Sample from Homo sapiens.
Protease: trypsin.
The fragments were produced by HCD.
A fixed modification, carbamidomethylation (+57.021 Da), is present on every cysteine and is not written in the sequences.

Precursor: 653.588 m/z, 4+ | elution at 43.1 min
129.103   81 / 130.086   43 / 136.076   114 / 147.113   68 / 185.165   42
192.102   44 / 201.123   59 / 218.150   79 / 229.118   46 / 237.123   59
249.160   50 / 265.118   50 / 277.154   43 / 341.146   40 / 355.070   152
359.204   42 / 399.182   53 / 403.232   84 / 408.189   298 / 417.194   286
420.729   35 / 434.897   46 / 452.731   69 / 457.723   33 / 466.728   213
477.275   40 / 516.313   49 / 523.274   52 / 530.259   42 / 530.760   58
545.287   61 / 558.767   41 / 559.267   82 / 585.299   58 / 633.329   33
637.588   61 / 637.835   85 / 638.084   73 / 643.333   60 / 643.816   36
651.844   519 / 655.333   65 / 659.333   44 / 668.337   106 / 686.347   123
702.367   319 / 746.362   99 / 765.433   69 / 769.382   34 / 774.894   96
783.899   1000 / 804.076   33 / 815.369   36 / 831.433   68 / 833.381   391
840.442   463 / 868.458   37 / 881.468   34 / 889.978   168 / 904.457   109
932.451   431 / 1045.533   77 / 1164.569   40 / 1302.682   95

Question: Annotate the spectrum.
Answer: 147.113 -> y1 +K, 218.150 -> y2 +A, 403.232 -> y4 +GQ, 516.313 -> y5 +I, 1302.682 -> y11, 651.844 -> y11^2, 434.897 -> y11^3, 702.367 -> y12^2 +T, 783.899 -> y13^2 +Y, 840.442 -> y14^2 +I, 889.978 -> y15^2 +V, 359.204 -> b3 +TTR, 585.299 -> b5 +PE, 686.347 -> b6 +T, 833.381 -> b7 +M(ox), 417.194 -> b7^2, 932.451 -> b8 +V, 466.728 -> b8^2, 1045.533 -> b9 +I, 523.274 -> b9^2, 129.103 -> y1-18, 130.086 -> y1-17, 201.123 -> y2-17, 643.333 -> y11-17^2, 774.894 -> y13-18^2, 831.433 -> y14-18^2, 881.468 -> y15-17^2, 668.337 -> b6-18, 769.382 -> b7-64, 815.369 -> b7-18, 408.189 -> b7-18^2, 868.458 -> b8-64, 457.723 -> b8-18^2, 904.457 -> a8, 637.588 -> precursor-64^4, 237.123 -> int YT-28, 249.160 -> int IY-28, 265.118 -> int YT, 277.154 -> int IY, 136.076 -> imm(Y), 637.835 -> precursor-64^4+i, 638.084 -> precursor-64^4+2i

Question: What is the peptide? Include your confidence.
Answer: TTRPETM(ox)VIYTPQERFEIGQAK - 0.99

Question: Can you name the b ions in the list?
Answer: b3, b5, b6, b7, b8 and b9.